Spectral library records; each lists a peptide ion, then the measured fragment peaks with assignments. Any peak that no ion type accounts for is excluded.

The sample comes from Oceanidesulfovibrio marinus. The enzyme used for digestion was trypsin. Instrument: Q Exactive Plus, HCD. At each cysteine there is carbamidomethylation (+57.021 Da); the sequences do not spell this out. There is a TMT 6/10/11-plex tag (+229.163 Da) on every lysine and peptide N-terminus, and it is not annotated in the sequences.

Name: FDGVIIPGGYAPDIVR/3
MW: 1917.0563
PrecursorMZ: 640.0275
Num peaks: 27
120.081 17 Imm-F
136.076 20 Imm-Y
175.119 20 y1
212.103 26 internal PGG
230.170 28 intact tag
284.124 12 internal APD
300.178 4 y5++
326.171 8 internal PDI
375.166 11 internal PGGY
377.238 8 b1
387.271 23 y3
446.203 13 internal PGGYA
492.265 50 b2
522.777 42 y10++
549.287 9 b3
582.325 4 y5-NH3
599.350 48 y5
620.360 10 a4
648.355 69 b4
670.389 21 y6
733.444 15 a5
761.440 100 b5
846.531 9 a6
874.525 39 b6
890.473 19 y8
947.495 43 y9
1044.548 70 y10
Probability correct: 99%

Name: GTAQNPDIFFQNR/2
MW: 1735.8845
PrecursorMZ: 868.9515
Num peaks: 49
101.071 2 Imm-Q
112.087 5 Imm-R-NH3
120.081 16 Imm-F
157.108 3 y1-H2O
158.092 8 y1-NH3
175.119 42 y1
213.087 8 internal PD
230.170 47 intact tag
259.195 5 a1
267.148 3 internal FF-CO
272.135 16 y2-NH3
276.134 6 internal FQ
287.191 22 b1
289.161 10 y2
295.144 2 internal FF
326.171 3 internal PDI
360.243 10 a2
388.239 29 b2
400.193 9 y3-NH3
417.219 9 y3
431.282 7 a3
459.275 30 b3
547.260 10 y4-NH3
559.338 10 a4
564.287 15 y4
587.335 51 b4
673.382 13 a5
694.331 6 y5-NH3
701.377 81 b5
711.357 17 y5
798.427 6 b6
807.417 5 y6-NH3
824.440 100 y6
859.946 16 parent-H2O++
860.438 77 parent-NH3++
913.457 91 b7
939.468 3 y7
998.544 6 a8
1019.496 6 y8-NH3
1026.539 23 b8
1036.520 45 y8
1133.531 4 y9-NH3
1150.564 20 y9
1173.609 15 b9
1278.623 11 y10
1320.679 8 b10
1349.661 9 y11
1448.743 4 b11
1450.705 7 y12
Probability correct: 99%

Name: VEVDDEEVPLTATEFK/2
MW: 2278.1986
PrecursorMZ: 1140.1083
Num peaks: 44
230.170 49 intact tag
301.243 19 a1
329.238 34 b1
376.275 39 y1
430.286 6 a2
458.280 39 b2
484.274 2 internal PLTAT
523.343 41 y2
529.355 5 a3
557.348 25 b3
634.372 2 y3-H2O
652.387 12 y3
672.376 49 b4
753.434 21 y4
787.403 57 b5
824.470 17 y5
916.446 16 b6
925.517 14 y6
1017.493 6 a7
1038.603 4 y7
1045.489 57 b7
1116.562 8 a8
1117.647 2 y8-H2O
1126.550 4 b8-H2O
1131.104 22 parent-H2O++
1135.656 100 y8
1144.556 90 b8
1234.728 15 y9
1354.692 5 b10
1363.770 9 y10
1455.743 4 b11
1474.810 2 y11-H2O
1475.791 2 y11-NH3
1492.809 18 y11
1493.814 19 y11 M+1
1508.769 2 b12-H2O
1526.772 2 b12
1607.832 16 y12
1722.867 8 y13
1756.870 4 b14
1821.929 4 y14
1903.934 3 b15
1904.948 5 b15 M+1
1950.979 6 y15
Probability correct: 99%

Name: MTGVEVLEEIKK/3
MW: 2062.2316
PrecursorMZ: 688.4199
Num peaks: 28
102.055 7 Imm-E
230.170 100 intact tag
333.215 9 a1
361.210 22 b1
367.270 7 y2++
376.275 44 y1
423.812 29 y3++
462.258 10 b2
488.333 26 y4++
519.279 5 b3
552.854 10 y5++
609.397 8 y6++
618.348 9 b4
658.931 11 y7++
682.413 15 parent-H2O+++
723.449 6 y8++
733.534 13 y2
747.390 22 b5
772.985 5 y9++
801.501 9 y10++
844.490 9 b11++
846.461 13 b6
846.614 5 y3
852.022 21 y11++
959.543 6 b7
975.658 5 y4
1088.579 6 b8
1104.701 6 y5
Probability correct: 99%